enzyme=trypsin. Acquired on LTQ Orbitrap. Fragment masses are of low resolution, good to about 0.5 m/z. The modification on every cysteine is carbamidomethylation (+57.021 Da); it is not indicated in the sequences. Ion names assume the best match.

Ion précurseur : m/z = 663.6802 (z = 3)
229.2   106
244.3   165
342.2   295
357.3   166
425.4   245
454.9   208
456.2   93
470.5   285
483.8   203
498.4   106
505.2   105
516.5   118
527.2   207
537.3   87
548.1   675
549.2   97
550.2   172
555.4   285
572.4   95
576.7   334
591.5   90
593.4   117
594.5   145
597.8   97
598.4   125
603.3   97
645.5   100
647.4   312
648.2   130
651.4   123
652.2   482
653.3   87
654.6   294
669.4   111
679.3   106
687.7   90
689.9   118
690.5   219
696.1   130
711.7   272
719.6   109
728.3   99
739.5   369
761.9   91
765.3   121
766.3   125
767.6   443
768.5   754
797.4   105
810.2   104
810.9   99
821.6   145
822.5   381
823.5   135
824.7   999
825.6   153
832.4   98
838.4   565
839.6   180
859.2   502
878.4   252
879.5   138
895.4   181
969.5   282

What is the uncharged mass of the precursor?
1988.019 Da; that is (m/z − 1.00728) times 3.

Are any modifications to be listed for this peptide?
Yes - phosphorylation on S17.

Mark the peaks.
y2 or a3	342.2
y3-H3PO4	357.3
b4	498.4
y9^2 or b11^2	548.1
y10^2 or y11-H3PO4^2	576.7
b5-H2O	593.4
y5-H3PO4	598.4
b13^2	647.4
y6-H3PO4	669.4
y5-NH3	679.3
y13^2	689.9
b14^2	711.7
b7	739.5
y6	767.6
y7-H3PO4	797.4
b16^2	824.7
b8	838.4
b8+i	839.6
b17-H3PO4^2	859.2
y7-NH3 or b9-NH3	878.4
y7 or b9	895.4

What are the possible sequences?
LQQQLGAVGQAQAQILS(+79.97)R (prob. 99%)

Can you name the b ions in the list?
b4, b7, b8, b13, b14 and b16.

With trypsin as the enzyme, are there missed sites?
No missed sites.

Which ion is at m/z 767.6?
That peak, m/z 767.6, is y6: the last 6 residues (AQILSR), charge 1+.